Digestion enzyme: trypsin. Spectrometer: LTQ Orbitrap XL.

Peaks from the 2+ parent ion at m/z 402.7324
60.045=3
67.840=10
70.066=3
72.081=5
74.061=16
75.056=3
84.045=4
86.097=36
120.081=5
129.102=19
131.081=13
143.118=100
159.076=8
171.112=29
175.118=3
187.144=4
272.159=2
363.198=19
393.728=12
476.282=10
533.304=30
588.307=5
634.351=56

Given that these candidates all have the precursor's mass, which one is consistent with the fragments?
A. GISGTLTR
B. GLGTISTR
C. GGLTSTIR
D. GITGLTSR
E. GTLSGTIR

GITGLTSR, option D. Matching the b and y ions to the spectrum gives 3 for A, 5 for B, 2 for C, 7 for D and 4 for E.

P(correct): 0.99
Peaks accounted for:
143.12: a2
634.35: y6
86.10: imm. L/I
533.30: y5
171.11: b2
363.20: y3
74.06: imm. T
131.08: int TG-CO
393.73: p-H2O^2+
476.28: y4
159.08: int TG
175.12: y1
60.05: imm. S
272.16: b3